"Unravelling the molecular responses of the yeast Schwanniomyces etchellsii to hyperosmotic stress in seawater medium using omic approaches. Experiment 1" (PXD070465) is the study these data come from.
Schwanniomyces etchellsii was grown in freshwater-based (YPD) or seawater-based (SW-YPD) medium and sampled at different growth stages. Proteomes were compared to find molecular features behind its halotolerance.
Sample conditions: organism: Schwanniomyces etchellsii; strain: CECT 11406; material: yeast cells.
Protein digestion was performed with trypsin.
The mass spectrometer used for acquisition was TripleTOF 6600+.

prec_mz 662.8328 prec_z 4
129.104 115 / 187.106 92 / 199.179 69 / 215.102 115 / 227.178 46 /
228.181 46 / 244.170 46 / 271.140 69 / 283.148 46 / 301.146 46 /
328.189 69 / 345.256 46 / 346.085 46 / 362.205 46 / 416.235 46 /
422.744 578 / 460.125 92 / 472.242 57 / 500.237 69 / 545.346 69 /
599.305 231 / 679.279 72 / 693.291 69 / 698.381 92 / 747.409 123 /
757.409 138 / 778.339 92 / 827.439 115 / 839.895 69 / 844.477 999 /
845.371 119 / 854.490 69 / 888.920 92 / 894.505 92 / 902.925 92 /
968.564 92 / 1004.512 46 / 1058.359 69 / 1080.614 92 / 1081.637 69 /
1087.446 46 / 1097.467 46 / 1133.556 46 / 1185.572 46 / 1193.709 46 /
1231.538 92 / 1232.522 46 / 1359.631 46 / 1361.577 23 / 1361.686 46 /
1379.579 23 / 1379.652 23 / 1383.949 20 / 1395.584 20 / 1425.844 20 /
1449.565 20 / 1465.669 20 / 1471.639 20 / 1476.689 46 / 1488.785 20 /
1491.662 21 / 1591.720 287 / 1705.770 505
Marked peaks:
345.26 → y3 +VVK
844.48 → y8
422.74 → y8^2
215.10 → b2 +DV
328.19 → b3 +L
1004.51 → b8
1133.56 → b9 +E
1361.69 → b11 +ID
1476.69 → b12 +D
1591.72 → b13 +D
1705.77 → b14 +N
902.93 → b15^2 +V
129.10 → y1-H2O
827.44 → y8-NH3
187.11 → a2
362.21 → LFT internal
500.24 → PSDSI internal
599.31 → PSDSIV internal
Matches:
#1 DVLFTHKYEIDDDNVPSDSIVVK (0.90)
Modifications: none; Chemical formula: C118H182N28O41; Calculated mass: 2647.3017 Da; Precursor error: +0.1 ppm; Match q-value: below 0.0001; Precursor neutral mass: 2647.302 Da; Residues whose order the peaks leave open: D1-V2, F4-Y8, I10-D11, P16-I20, V21-K23